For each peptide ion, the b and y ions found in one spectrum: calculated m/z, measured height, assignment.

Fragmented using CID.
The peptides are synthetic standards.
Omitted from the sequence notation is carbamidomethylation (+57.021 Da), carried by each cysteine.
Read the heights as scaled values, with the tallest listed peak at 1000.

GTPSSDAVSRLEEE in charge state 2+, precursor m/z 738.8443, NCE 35
256.13 (int. 1) b3+
277.10 (int. 29) y2+
343.16 (int. 4) b4+
406.15 (int. 16) y3+
430.19 (int. 3) b5+
431.22 (int. 1) y7++
479.73 (int. 3) b10++
519.23 (int. 34) y4+
524.25 (int. 1) y9++
536.28 (int. 6) b11++
545.22 (int. 5) b6+
600.80 (int. 23) b12++
611.28 (int. 1) y11++
616.26 (int. 23) b7+
659.81 (int. 1000) y12++
665.32 (int. 151) b13++
675.33 (int. 52) y5+
710.33 (int. 4) y13++
715.33 (int. 35) b8+
762.36 (int. 133) y6+
802.36 (int. 12) b9+
861.43 (int. 49) y7+
932.47 (int. 41) y8+
958.46 (int. 84) b10+
1047.50 (int. 25) y9+
1071.54 (int. 103) b11+
1134.53 (int. 23) y10+
1200.59 (int. 185) b12+
1221.56 (int. 9) y11+
1318.61 (int. 20) y12+
1329.63 (int. 10) b13+

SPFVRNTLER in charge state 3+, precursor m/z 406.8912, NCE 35
175.12 (int. 51) y1+
185.09 (int. 123) b2+
209.13 (int. 2) y3++
294.17 (int. 36) b5++
304.16 (int. 64) y2+
332.16 (int. 52) b3+
351.19 (int. 18) b6++
394.72 (int. 629) y6++
417.25 (int. 50) y3+
431.23 (int. 417) b4+
444.26 (int. 317) y7++
458.26 (int. 13) b8++
517.79 (int. 1000) y8++
518.29 (int. 641) y4+
522.78 (int. 51) b9++
566.32 (int. 84) y9++
587.33 (int. 13) b5+
632.34 (int. 16) y5+
701.37 (int. 8) b6+
788.44 (int. 1) y6+
802.42 (int. 3) b7+

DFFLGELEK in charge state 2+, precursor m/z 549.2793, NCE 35
147.11 (int. 1) y1+
259.64 (int. 1) y4++
263.10 (int. 380) b2+
276.16 (int. 24) y2+
288.16 (int. 1) y5++
344.70 (int. 1) y6++
389.24 (int. 42) y3+
410.17 (int. 515) b3+
418.23 (int. 92) y7++
491.77 (int. 22) y8++
518.28 (int. 62) y4+
523.26 (int. 431) b4+
575.30 (int. 995) y5+
580.28 (int. 43) b5+
688.39 (int. 641) y6+
709.32 (int. 33) b6+
822.40 (int. 32) b7+
835.46 (int. 1000) y7+
951.45 (int. 80) b8+
982.52 (int. 1) y8+

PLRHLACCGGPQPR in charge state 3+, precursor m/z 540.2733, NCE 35
175.12 (int. 45) y1+
184.13 (int. 9) b3++
200.62 (int. 2) y3++
211.14 (int. 23) b2+
249.15 (int. 75) y4++
252.66 (int. 38) b4++
272.17 (int. 305) y2+
277.66 (int. 32) y5++
306.17 (int. 13) y6++
309.20 (int. 202) b5++
344.72 (int. 580) b6++
367.25 (int. 121) b3+
386.18 (int. 122) y7++
400.23 (int. 32) y3+
424.73 (int. 397) b7++
466.20 (int. 548) y8++
497.28 (int. 565) y4+
501.72 (int. 174) y9++
504.30 (int. 751) b4+
504.75 (int. 751) b8++
533.26 (int. 294) b9++
554.30 (int. 361) y5+
558.26 (int. 61) y10++
561.77 (int. 365) b10++
610.29 (int. 35) b11++
611.33 (int. 1000) y6+
617.39 (int. 317) b5+
626.79 (int. 84) y11++
674.32 (int. 423) b12++
688.43 (int. 523) b6+
704.84 (int. 588) y12++
722.85 (int. 31) b13++
761.38 (int. 258) y13++
771.36 (int. 671) y7+
848.46 (int. 60) b7+
931.39 (int. 387) y8+
1002.42 (int. 176) y9+
1008.49 (int. 9) b8+
1065.51 (int. 19) b9+
1115.51 (int. 9) y10+
1122.53 (int. 31) b10+
1252.57 (int. 4) y11+

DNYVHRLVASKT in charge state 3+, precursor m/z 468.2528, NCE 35
168.10 (int. 3) y3++
230.08 (int. 454) b2+
248.16 (int. 29) y2+
253.15 (int. 2) y5++
309.69 (int. 4) y6++
315.14 (int. 4) b5++
335.19 (int. 50) y3+
387.75 (int. 513) y7++
393.14 (int. 593) b3+
393.19 (int. 593) b6++
406.23 (int. 331) y4+
449.73 (int. 554) b7++
456.27 (int. 756) y8++
492.21 (int. 86) b4+
499.26 (int. 318) b8++
505.81 (int. 1000) y9++
534.78 (int. 218) b9++
578.30 (int. 486) b10++
587.34 (int. 940) y10++
618.38 (int. 153) y6+
629.27 (int. 151) b5+
642.35 (int. 622) b11++
774.48 (int. 10) y7+
785.37 (int. 36) b6+
898.45 (int. 21) b7+
911.54 (int. 7) y8+
997.52 (int. 71) b8+
1068.56 (int. 38) b9+
1155.59 (int. 15) b10+
1173.67 (int. 1) y10+

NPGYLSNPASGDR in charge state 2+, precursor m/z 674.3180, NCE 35
212.10 (int. 32) b2+
269.12 (int. 65) b3+
290.15 (int. 24) y2+
301.65 (int. 4) y6++
347.17 (int. 81) y3+
402.19 (int. 3) y8++
432.19 (int. 168) b4+
434.20 (int. 112) y4+
458.73 (int. 22) y9++
505.24 (int. 36) y5+
540.26 (int. 18) y10++
545.27 (int. 288) b5+
568.77 (int. 70) y11++
602.29 (int. 731) y6+
617.30 (int. 1000) y12++
632.30 (int. 148) b6+
716.33 (int. 374) y7+
746.35 (int. 168) b7+
803.36 (int. 902) y8+
843.40 (int. 5) b8+
914.44 (int. 43) b9+
916.45 (int. 708) y9+
1001.47 (int. 34) b10+
1058.49 (int. 7) b11+
1079.51 (int. 216) y10+
1136.53 (int. 129) y11+
1173.52 (int. 39) b12+